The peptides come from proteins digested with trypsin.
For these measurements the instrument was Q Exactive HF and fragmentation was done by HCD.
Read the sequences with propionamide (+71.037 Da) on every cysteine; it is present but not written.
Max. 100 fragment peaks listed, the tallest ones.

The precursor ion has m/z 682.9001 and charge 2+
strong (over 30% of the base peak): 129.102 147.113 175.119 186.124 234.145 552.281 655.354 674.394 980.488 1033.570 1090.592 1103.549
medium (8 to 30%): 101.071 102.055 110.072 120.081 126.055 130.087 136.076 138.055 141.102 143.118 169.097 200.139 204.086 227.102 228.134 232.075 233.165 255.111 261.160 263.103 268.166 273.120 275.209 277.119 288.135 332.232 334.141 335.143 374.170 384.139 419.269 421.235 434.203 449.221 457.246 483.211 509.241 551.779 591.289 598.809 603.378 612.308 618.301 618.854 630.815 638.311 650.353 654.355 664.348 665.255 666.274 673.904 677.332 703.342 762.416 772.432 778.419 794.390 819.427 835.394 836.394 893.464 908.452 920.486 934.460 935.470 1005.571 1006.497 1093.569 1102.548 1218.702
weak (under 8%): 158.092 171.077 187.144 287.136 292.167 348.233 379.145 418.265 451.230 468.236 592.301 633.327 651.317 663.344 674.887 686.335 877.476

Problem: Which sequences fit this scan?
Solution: RYETLVGTIGKK
Estimated confidence: firm

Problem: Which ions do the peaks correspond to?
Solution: {"y1-H2O+": 129.10, "y1+": 147.11, "b9+": 1033.57, "b10+": 1090.59, "precursor-NH3++": 674.39, "b8+": 920.49, "a9+": 1005.57, "precursor-H2O++": 673.90, "y3+": 332.23, "y1-NH3+": 130.09, "imm. Y": 136.08, "b11+": 1218.70, "b6+": 762.42, "y2+": 275.21, "imm. E": 102.06, "b7+": 819.43, "y6+": 603.38, "b3+": 449.22, "b5+": 663.34}